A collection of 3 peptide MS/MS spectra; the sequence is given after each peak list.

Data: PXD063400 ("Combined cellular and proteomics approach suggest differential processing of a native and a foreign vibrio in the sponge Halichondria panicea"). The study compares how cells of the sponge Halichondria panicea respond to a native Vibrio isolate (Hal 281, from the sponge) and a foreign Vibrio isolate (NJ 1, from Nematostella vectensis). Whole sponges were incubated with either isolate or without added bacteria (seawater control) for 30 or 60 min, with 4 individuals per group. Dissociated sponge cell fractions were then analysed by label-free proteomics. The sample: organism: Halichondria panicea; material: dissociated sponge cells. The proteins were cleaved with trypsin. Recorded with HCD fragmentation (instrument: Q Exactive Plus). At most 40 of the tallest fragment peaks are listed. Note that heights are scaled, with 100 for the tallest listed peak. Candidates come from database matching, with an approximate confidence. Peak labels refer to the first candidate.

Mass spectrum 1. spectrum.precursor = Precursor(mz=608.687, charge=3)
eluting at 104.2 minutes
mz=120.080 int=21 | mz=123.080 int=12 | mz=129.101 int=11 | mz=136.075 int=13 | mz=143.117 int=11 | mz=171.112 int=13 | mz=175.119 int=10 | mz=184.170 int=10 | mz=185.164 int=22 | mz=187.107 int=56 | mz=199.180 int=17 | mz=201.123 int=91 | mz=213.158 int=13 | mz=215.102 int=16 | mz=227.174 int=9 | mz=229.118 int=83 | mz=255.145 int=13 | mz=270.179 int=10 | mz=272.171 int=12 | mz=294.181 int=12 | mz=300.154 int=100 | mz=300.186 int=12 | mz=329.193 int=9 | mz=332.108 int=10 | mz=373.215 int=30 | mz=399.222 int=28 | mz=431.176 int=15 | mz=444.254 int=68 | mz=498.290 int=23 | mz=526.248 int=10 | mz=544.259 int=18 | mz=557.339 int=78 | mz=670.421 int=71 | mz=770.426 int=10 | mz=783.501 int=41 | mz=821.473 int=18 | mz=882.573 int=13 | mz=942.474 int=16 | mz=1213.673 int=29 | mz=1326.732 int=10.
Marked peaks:
175.119 y1
373.215 y3
444.254 y4
557.339 y5
670.421 y6
783.501 y7
229.118 b2
201.123 a2
199.180 internal LI-CO
227.174 internal LI
Peptide call: DIQVRETQALILAPTR (0.85); else something unlisted (0.15)

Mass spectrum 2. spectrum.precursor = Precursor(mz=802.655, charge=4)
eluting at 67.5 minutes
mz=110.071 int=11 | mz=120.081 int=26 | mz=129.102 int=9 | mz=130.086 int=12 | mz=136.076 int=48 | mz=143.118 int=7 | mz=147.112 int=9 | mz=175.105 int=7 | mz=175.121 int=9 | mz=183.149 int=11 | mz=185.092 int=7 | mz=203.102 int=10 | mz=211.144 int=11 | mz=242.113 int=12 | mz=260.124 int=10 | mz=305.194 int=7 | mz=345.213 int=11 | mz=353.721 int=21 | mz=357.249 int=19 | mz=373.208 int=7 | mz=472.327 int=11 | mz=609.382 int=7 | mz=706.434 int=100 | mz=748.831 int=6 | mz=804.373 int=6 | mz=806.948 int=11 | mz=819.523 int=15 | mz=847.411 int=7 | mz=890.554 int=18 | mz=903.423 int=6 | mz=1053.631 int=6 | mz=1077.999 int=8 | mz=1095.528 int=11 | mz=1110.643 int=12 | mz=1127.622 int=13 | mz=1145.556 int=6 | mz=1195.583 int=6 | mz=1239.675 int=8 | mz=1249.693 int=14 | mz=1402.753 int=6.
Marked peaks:
175.121 y1
472.327 y4
609.382 y5
305.194 y5++
706.434 y6
353.721 y6++
819.523 y7
890.554 y8
1053.631 y9
1110.643 y10
1239.675 y11
1402.753 y12
806.948 y14++
203.102 b2
260.124 b3
373.208 b4
748.831 b15++
903.423 b18++
1077.999 b21++
345.213 y6-NH3++
185.092 b2-H2O
242.113 b3-H2O
175.105 a2
183.149 internal PI-CO
211.144 internal PI
110.071 Imm-H
136.076 Imm-Y
Peptide call: TTGIVM(+15.99)DSGDGVSHTVPIYEGYALPHAILR, carrying a sodium ion in place of a proton (+21.982 Da) at an undetermined site (0.90)

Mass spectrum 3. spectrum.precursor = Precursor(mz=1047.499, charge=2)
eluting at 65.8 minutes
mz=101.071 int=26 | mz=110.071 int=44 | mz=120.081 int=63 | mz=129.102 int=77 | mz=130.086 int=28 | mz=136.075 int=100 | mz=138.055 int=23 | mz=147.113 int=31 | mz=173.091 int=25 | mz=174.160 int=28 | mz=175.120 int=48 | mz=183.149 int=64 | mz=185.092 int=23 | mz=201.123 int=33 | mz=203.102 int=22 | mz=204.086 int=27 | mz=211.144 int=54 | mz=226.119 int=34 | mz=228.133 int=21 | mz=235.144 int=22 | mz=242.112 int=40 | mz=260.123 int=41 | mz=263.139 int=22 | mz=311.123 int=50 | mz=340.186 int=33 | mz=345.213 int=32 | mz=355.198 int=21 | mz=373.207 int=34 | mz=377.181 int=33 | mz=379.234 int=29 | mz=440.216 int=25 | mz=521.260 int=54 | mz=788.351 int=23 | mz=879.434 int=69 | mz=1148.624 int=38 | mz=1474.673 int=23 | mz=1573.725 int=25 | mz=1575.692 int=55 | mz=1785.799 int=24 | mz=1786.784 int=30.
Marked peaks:
311.123 y2
521.260 y4
203.102 b2
260.123 b3
373.207 b4
1573.725 b16
185.092 b2-H2O
242.112 b3-H2O
355.198 b4-H2O
345.213 a4
110.071 Imm-H
136.075 Imm-Y
Peptide call: TTGIVM(+15.99)DSGDGVSHTVPIYE (0.90)